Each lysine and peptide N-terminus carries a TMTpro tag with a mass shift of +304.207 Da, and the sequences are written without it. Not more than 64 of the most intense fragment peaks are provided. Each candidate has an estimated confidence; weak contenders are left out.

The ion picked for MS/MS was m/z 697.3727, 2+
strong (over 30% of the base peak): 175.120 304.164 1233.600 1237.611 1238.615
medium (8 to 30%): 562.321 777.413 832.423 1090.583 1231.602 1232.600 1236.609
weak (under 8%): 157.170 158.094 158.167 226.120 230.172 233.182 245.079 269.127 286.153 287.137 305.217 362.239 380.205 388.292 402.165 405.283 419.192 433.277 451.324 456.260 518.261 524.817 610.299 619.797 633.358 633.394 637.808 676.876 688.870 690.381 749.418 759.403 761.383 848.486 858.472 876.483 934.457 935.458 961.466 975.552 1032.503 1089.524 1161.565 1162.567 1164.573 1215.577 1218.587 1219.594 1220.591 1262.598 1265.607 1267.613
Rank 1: GAEAGSVVDER
Confidence in the match: 99%
Elemental formula: C51[13C]7H97N15[15N]2O22; Mass error: +10.0 ppm; Share of listed intensity explained: 51%; Backbone bonds with an ion: 10 of 10; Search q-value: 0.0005; Organism: Mus musculus; Measured neutral mass: 1392.731 Da; Order not shown by the fragments: none
Ion assignments: 304.164: y2 | 175.120: y1 | 1090.583: b9 | 832.423: y8 | 777.413: b6 | 562.321: b3 | 876.483: b7 | 759.403: b6-H2O | 633.358: b4 | 690.381: b5 | 287.137: y2-NH3 | 362.239: b1 | 305.217: cleaved tag | 975.552: b8 | 158.094: y1-NH3 | 402.165: y3-NH3 | 858.472: b7-H2O | 419.192: y3 | 433.277: b2 | 286.153: y2-H2O | 761.383: y7 | 961.466: y9 | 518.261: y4 | 1032.503: y10 | 749.418: a6 | 848.486: a7 | 405.283: a2 | 245.079: internal DE

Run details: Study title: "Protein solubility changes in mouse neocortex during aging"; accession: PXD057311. The biological material was derived from Mus musculus. The sample: run type: fraction series; material: neocortex; fraction: basic pH fraction 20. Protease used: trypsin. For these measurements the instrument was Orbitrap Exploris 480 and fragmentation was done by HCD.